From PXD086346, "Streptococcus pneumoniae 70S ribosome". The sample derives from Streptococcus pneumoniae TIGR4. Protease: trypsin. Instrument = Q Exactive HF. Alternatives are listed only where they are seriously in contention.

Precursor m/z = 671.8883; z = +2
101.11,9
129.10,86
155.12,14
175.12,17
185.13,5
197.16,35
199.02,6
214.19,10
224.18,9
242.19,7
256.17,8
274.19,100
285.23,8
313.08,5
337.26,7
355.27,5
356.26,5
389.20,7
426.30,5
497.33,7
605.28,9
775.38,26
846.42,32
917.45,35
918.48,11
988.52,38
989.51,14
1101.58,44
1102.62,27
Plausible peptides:
- KILAAAGISEDVR (prob. 0.99)
PTMs: none; Elemental formula: C58H103N17O19; Calculated mass: 1341.7616 Da; Precursor mass error: +0.3 ppm; Matched intensity: 62%; Bonds covered: 9 of 12; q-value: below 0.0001; Protein's organism: Streptococcus pneumoniae
Assignments:
101.11	a1
175.12	y1
214.19	a2
224.18	b2-H2O
242.19	b2
256.17	internal LAA
274.19	y2
337.26	b3-H2O
355.27	b3
389.20	y3
426.30	b4
605.28	y5
775.38	y7
846.42	y8
917.45	y9
988.52	y10
1101.58	y11